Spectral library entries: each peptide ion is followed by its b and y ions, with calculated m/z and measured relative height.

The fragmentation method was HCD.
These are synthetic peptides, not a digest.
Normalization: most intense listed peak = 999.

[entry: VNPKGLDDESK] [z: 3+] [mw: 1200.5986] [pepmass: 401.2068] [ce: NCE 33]
m/z (Th)  rel. int.  label
147.113  213  y1
214.119  235  b2
234.145  576  y2
311.171  10  b3
363.187  150  y3
446.225  262  y8^2+
478.214  221  y4
494.751  445  y9^2+
551.772  79  y10^2+
593.241  229  y5
706.325  77  y6
763.347  999  y7
891.442  241  y8
988.495  24  y9

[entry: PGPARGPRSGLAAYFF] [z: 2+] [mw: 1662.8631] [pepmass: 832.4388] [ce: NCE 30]
m/z (Th)  rel. int.  label
155.081  118  b2
166.086  183  y1
252.134  29  b3
313.155  694  y2
323.171  105  b4
395.228  97  b8^2+
438.744  56  b9^2+
467.254  66  b10^2+
476.218  56  y3
479.272  437  b5
523.796  133  b11^2+
536.294  104  b6
559.315  242  b12^2+
594.833  404  b13^2+
618.292  34  y5
671.357  58  y12^2+
676.365  769  b14^2+
749.899  999  b15^2+
755.402  186  y14^2+
783.912  282  y15^2+
789.448  87  b8
1128.584  106  y10
1185.605  395  y11

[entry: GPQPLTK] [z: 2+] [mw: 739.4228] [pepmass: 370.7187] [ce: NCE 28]
m/z (Th)  rel. int.  label
147.113  834  y1
155.081  48  b2
248.160  604  y2
361.245  999  y3
380.193  961  b4
493.277  588  b5
594.325  439  b6

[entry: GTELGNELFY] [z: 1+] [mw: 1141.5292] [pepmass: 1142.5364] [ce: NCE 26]
m/z (Th)  rel. int.  label
159.076  23  b2
182.081  8  y1
288.119  153  b3
329.150  102  y2
401.203  174  b4
442.234  58  y3
458.225  87  b5
571.276  47  y4
572.267  178  b6
685.319  89  y5
701.310  816  b7
742.341  109  y6
814.394  999  b8
855.425  240  y7
961.463  983  b9
984.467  72  y8

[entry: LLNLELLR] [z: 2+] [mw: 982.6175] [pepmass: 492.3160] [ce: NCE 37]
m/z (Th)  rel. int.  label
175.119  225  y1
227.175  213  b2
288.203  62  y2
322.211  3  y5^2+
341.218  89  b3
379.232  1  y6^2+
401.287  219  y3
454.302  5  b4
530.330  274  y4
583.345  14  b5
643.414  272  y5
696.429  2  b6
757.457  999  y6
870.541  190  y7

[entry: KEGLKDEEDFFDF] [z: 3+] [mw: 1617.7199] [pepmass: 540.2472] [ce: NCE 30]
m/z (Th)  rel. int.  label
166.086  999  y1
258.145  35  b2
281.113  366  y2
315.166  11  b3
400.711  11  b7^2+
428.182  8  y3
428.250  75  b4
465.232  49  b8^2+
522.746  233  b9^2+
556.345  47  b5
596.280  469  b10^2+
669.814  121  b11^2+
671.372  38  b6
727.328  500  b12^2+
800.415  38  b7
929.457  65  b8
1044.484  104  b9
1191.553  84  b10

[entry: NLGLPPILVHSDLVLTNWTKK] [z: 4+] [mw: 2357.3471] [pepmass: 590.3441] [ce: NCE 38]
m/z (Th)  rel. int.  label
147.113  217  y1
228.134  999  b2
275.208  159  y2
285.156  572  b3
376.255  135  y3
445.758  52  y7^2+
562.335  116  y4
622.028  98  y16^3+
654.379  289  y17^3+
676.378  161  y5
721.394  131  y12^2+
770.928  67  y13^2+
777.425  454  y6
827.470  106  y14^2+
890.509  556  y7
932.538  253  y16^2+
981.065  141  y17^2+
989.578  209  y8
1304.721  162  y11
1441.780  106  y12

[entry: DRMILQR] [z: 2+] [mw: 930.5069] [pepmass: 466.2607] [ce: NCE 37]
m/z (Th)  rel. int.  label
175.119  999  y1
272.135  56  b2
303.178  27  y2
403.176  21  b3
408.747  257  y6^2+
416.262  82  y3
516.260  54  b4
529.346  57  y4
629.344  63  b5
660.386  92  y5
757.403  64  b6

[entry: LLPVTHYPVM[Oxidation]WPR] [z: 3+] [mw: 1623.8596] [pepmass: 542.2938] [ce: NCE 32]
m/z (Th)  rel. int.  label
175.119  131  y1
227.175  347  b2
272.172  171  y2
401.207  347  y6^2+
458.251  157  y3
482.739  83  y7^2+
551.269  161  y8^2+
601.792  301  y9^2+
605.286  265  y4
651.327  103  y10^2+
699.853  596  y11^2+
704.355  112  y5
801.408  999  y6
964.471  410  y7
1101.530  54  y8
1202.578  95  y9

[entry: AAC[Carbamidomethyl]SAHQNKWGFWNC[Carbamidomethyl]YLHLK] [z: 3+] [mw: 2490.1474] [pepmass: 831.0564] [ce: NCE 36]
m/z (Th)  rel. int.  label
143.081  368  b2
147.113  656  y1
260.197  668  y2
303.112  453  b3
397.256  999  y3
461.181  189  b5
510.340  348  y4
598.240  426  b6
606.272  148  b11^2+
673.403  202  y5
726.299  391  b7
833.434  483  y6
840.342  394  b8
909.883  165  b15^2+
947.477  666  y7
968.437  315  b9
1133.556  392  y8
1280.625  186  y9
1337.646  329  y10
1523.725  192  y11

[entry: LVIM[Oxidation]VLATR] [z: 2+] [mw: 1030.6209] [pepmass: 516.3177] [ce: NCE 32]
m/z (Th)  rel. int.  label
175.119  110  y1
213.160  666  b2
276.167  79  y2
326.244  95  b3
347.204  283  y3
353.699  119  y6^2+
410.241  345  y7^2+
459.776  27  y8^2+
460.288  561  y4
473.279  106  b4
559.356  999  y5
572.348  36  b5
706.392  790  y6
756.469  298  b7
819.476  742  y7
918.544  85  y8

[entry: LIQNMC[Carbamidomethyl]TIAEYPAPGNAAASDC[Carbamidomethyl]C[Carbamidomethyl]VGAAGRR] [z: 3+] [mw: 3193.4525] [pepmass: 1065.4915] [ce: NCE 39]
m/z (Th)  rel. int.  label
175.119  999  y1
227.175  431  b2
294.172  56  y6^2+
355.234  445  b3
388.242  89  y3
459.279  57  y4
469.277  278  b4
503.737  439  y9^2+
530.316  102  y5
561.251  75  y10^2+
587.337  190  y6
600.317  193  b5
640.285  80  y12^2+
675.804  122  y13^2+
686.406  79  y7
711.322  102  y14^2+
768.344  109  y15^2+
796.854  93  y16^2+
845.381  943  y17^2+
880.899  165  y18^2+
929.426  908  y19^2+
1006.467  789  y9
1010.957  422  y20^2+
1075.479  197  y21^2+
1110.997  360  y22^2+
1167.539  80  y23^2+
1208.526  59  y11
1218.063  71  y24^2+
1298.078  51  y25^2+
1421.637  116  y14
1689.754  68  y17

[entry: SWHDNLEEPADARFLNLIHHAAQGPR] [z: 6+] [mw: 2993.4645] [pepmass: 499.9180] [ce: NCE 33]
m/z (Th)  rel. int.  label
136.589  31  y2^2+
165.100  25  y3^2+
175.119  135  y1
272.172  130  y2
329.193  387  y3
368.696  738  y7^2+
411.178  150  b3
437.226  766  y8^2+
441.691  75  b7^2+
457.252  280  y4
493.768  164  y9^2+
526.204  245  b4
528.289  490  y5
543.974  51  y14^3+
550.310  144  y10^2+
567.653  754  y15^3+
599.326  999  y6
605.996  592  y16^3+
607.331  191  y11^2+
629.675  781  y17^3+
640.247  535  b5
662.026  537  y18^3+
736.385  638  y7
737.407  274  y13^2+
753.331  383  b6
873.444  278  y8
882.374  181  b7
986.528  53  y9